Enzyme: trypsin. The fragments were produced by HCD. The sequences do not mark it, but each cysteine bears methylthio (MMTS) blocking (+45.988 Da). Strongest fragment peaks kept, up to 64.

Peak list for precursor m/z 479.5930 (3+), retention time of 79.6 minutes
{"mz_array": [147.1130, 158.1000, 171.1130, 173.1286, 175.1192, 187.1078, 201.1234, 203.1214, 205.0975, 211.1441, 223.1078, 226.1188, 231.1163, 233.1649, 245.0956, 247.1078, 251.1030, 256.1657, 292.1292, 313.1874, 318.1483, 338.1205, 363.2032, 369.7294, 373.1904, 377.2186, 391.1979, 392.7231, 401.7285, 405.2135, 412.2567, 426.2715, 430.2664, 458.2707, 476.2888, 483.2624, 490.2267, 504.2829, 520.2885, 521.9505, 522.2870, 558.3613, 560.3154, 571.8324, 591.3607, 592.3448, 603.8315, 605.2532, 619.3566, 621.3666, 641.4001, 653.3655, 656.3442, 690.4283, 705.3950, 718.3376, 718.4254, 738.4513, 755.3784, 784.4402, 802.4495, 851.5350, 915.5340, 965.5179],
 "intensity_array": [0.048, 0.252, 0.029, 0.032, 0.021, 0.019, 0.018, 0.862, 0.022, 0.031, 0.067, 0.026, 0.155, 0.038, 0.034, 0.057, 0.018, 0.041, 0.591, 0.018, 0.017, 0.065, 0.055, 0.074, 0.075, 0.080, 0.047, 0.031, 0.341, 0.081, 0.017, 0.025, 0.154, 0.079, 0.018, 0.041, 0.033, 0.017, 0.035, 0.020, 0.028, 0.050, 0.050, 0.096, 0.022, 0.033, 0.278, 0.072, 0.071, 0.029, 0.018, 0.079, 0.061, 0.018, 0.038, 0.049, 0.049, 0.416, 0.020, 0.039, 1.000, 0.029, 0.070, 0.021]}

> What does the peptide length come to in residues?
13 residues long.

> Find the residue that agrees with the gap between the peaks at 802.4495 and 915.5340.
Gap: 113.0845 | Match: leucine or isoleucine (L/I) | Residue mass: 113.0841

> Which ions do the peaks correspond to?
802.4495 = y7, 203.1214 = a2, 292.1292 = internal-SGF, 738.4513 = y7-CH4SO, 401.7285 = y7^2, 603.8315 = y11^2, 231.1163 = b2, 430.2664 = y4, 571.8324 = y11-CH4SO^2, 405.2135 = internal-SGFI, 653.3655 = y12^2, 458.2707 = y8^2, 373.1904 = internal-PM[+15.9949]K, 369.7294 = y7-CH4SO^2, 915.5340 = y8, 656.3442 = internal-PM[+15.9949]KPSV, 558.3613 = y5, 560.3154 = y10^2, 147.1130 = y1, 391.1979 = internal-VSGF, 784.4402 = y7-H2O, 705.3950 = y6, 245.0956 = internal-PM[+15.9949], 392.7231 = y7-H2O^2, 211.1441 = internal-IP, 621.3666 = y12-CH4SO^2, 851.5350 = y8-CH4SO, 426.2715 = y8-CH4SO^2, 205.0975 = internal-GF, 187.1078 = internal-VS, 313.1874 = internal-KPS, 641.4001 = y6-CH4SO, 318.1483 = b3, 412.2567 = y4-H2O

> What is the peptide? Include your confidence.
* MVSGFIPM[+15.9949]KPSVK, confident, 99%
Likely co-fragmented peptide: RVTYVVLDEADR, charge 3, m/z 479.26; its peaks: 175.1192 = y1, 490.2267 = y4, 520.2885 = b4, 605.2532 = y5, 619.3566 = b5, 718.3376 = y6, 718.4254 = b6